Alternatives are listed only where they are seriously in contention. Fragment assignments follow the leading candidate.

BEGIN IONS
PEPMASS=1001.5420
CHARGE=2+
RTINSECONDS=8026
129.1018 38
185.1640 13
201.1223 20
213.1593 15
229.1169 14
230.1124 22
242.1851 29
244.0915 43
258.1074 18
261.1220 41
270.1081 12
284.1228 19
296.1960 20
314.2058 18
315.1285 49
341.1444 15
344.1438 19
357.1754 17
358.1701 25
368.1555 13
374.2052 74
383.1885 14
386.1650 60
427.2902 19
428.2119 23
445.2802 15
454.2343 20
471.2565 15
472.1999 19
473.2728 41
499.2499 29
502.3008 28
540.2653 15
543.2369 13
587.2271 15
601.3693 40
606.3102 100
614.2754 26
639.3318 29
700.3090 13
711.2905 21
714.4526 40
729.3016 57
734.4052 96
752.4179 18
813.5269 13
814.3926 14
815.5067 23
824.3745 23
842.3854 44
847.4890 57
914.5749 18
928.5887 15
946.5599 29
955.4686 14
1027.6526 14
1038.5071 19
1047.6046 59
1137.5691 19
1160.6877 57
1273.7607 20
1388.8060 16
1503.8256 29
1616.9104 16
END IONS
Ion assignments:
y5 606.31
y6 +K 734.41
y7 +L 847.49
y8 +V 946.56
y9 +T 1047.60
y10 +L 1160.69
y11 +I 1273.76
y12 +D 1388.81
y13 +D 1503.83
y13(2+) 752.42
y14 +L 1616.91
b3 +AAD 258.11
b4 +G 315.13
b5 +A 386.17
b6 +L 499.25
b7 +D 614.28
b8 +D 729.30
b9 +I 842.39
b10 +L 955.47
b5-18 368.16
b8-18 711.29
b9-18 824.37
b11-18 1038.51
b12-18 1137.57
a3 230.11
a5 358.17
a6 471.26
a9 814.39
VL-28 internal 185.16
TV internal 201.12
VL internal 213.16
LD internal 229.12
LK internal 242.19
ADG internal 244.09
PY internal 261.12
LTV-18 internal 296.20
LTV internal 314.21
LDD internal 344.14
DGAL internal 357.18
PYL internal 374.21
ILTV internal 427.29
PYLV internal 473.27
LKPY internal 502.30
Call: AADGALDDILTVLKPYLVD, probability 0.99
Modifications: none
Molecular formula: C91H148N20O30
Calculated mass: 2001.0670 Da
Mass error: +1.2 ppm
Intensity explained: 76%
Protein: HPr family phosphocarrier protein (GXM18_20570, A0ABX6JC16)
Protein positions: 60-78
Neutral mass: 2001.069 Da
Termini: one end was not made by the enzyme

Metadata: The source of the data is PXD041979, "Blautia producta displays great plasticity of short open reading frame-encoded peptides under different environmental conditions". The biological source of the sample is Blautia producta ATCC 27340 = DSM 2950. Recorded for this sample: strain: DSM 2950; genome: CP039126; material: cells; time: exponential phase; medium: YCFA; extract: low-molecular-weight fraction, basic depletion (ACN/TEAB). Proteins were proteolysed with trypsin. The data were collected using HCD fragmentation.